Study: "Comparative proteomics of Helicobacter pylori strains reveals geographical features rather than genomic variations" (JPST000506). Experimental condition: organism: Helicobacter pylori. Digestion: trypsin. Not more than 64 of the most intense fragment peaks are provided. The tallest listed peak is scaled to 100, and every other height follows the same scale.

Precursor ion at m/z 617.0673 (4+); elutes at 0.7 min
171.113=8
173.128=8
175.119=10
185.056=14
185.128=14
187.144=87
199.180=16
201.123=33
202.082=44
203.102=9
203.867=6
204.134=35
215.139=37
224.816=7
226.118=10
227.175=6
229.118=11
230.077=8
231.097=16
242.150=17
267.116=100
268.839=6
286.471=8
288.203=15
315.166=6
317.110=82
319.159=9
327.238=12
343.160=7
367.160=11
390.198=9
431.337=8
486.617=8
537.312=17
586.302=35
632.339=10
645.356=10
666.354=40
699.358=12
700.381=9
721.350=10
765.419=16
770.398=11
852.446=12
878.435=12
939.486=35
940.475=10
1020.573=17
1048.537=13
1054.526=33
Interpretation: SNDLIDKDNLIAVDSSVESFRK (prob. 90%)
Mods: none
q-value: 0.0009
Neutral mass: 2464.240 Da
Residues whose order the peaks leave open: S1-N2, L4-V13, S19-K22
Peak labels:
  185.06 b2-NH3
  202.08 b2
  317.11 b3
  343.16 int NDL
  537.31 y4
  666.35 y5
  765.42 y6
  852.45 y7
  939.49 y8
  1054.53 y9